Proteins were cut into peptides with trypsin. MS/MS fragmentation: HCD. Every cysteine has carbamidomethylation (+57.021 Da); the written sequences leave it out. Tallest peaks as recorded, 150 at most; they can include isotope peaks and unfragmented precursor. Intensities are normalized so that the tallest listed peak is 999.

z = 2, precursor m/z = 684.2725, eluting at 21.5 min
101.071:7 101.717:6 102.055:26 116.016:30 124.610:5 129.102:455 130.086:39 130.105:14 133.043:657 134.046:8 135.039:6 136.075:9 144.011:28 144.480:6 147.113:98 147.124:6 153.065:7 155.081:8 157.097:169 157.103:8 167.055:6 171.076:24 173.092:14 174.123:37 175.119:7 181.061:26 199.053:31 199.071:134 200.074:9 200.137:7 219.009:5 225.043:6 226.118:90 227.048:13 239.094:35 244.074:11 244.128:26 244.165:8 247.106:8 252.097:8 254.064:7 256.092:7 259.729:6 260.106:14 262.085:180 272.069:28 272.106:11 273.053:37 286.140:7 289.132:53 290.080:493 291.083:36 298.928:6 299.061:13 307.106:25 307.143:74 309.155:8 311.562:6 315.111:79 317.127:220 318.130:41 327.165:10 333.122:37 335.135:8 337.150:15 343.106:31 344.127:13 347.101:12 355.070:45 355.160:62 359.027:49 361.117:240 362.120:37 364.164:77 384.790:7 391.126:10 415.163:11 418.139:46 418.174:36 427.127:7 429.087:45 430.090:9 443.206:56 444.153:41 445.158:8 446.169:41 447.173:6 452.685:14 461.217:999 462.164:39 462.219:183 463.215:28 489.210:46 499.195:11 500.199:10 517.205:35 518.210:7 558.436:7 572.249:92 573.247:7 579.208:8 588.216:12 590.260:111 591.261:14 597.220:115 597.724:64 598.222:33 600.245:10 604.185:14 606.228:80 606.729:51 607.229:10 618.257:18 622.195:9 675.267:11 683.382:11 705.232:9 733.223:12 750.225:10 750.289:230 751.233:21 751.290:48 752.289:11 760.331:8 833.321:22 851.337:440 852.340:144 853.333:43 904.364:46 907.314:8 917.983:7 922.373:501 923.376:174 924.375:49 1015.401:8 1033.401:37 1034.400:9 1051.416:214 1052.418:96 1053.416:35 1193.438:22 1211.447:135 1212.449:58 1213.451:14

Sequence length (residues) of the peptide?
Its length is 12 residues.

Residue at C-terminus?
Lysine, i.e. K.

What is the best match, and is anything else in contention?
GVCEATCEPGCK
Estimated probability: 0.99

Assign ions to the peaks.
* 147.11 = y1+
* 307.14 = y2+
* 364.16 = y3+
* 461.22 = y4+
* 590.26 = y5+
* 750.29 = y6+
* 851.34 = y7+
* 922.37 = y8+
* 1051.42 = y9+
* 1211.45 = y10+
* 606.23 = y10++
* 157.10 = b2+
* 317.13 = b3+
* 446.17 = b4+
* 517.21 = b5+
* 618.26 = b6+
* 130.09 = y1-NH3+
* 443.21 = y4-H2O+
* 572.25 = y5-H2O+
* 833.32 = y7-H2O+
* 904.36 = y8-H2O+
* 452.69 = y8-H2O++
* 1033.40 = y9-H2O+
* 1193.44 = y10-H2O+
* 597.22 = y10-H2O++
* 499.20 = b5-H2O+
* 600.25 = b6-H2O+
* 129.10 = a2+
* 289.13 = a3+
* 418.17 = a4+
* 489.21 = a5+
* 675.27 = precursor-H2O++
* 155.08 = internal PG
* 173.09 = internal AT
* 244.07 = internal TC-H2O
* 260.11 = internal VC
* 262.09 = internal TC
* 272.07 = internal CE-H2O
* 290.08 = internal CE
* 315.11 = internal PGC
* 333.12 = internal ATC
* 343.11 = internal CEA-H2O
* 361.12 = internal CEA
* 391.13 = internal TCE
* 444.15 = internal CEPG
* 462.16 = internal CEAT
* 102.06 = Imm-E
* 133.04 = Imm-C(cam)
* 130.11 = a2+ iso1
* 134.05 = Imm-C(cam) iso1
* 291.08 = internal CE iso1
* 318.13 = b3+ iso1
* 362.12 = internal CEA iso1
* 445.16 = internal CEPG iso1
* 447.17 = b4+ iso1
* 462.22 = y4+ iso1
* 518.21 = b5+ iso1
* 573.25 = y5-H2O+ iso1
* 591.26 = y5+ iso1
* 597.72 = y10-H2O++ iso1
* 598.22 = y10-H2O++ iso2
* 606.73 = y10++ iso1
* 607.23 = y10++ iso2
* 751.29 = y6+ iso1
* 752.29 = y6+ iso2
* 852.34 = y7+ iso1
* 923.38 = y8+ iso1
* 924.38 = y8+ iso2
* 1034.40 = y9-H2O+ iso1
* 1052.42 = y9+ iso1
* 1053.42 = y9+ iso2
* 1212.45 = y10+ iso1
* 1213.45 = y10+ iso2

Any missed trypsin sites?
No, none.

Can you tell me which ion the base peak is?
The ion at m/z 461.217 is y4+, corresponding to the last 4 residues (PGCK), charge 1+.

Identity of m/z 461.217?
Peak m/z 461.217 -> y4+: the last 4 residues (PGCK), charge 1+.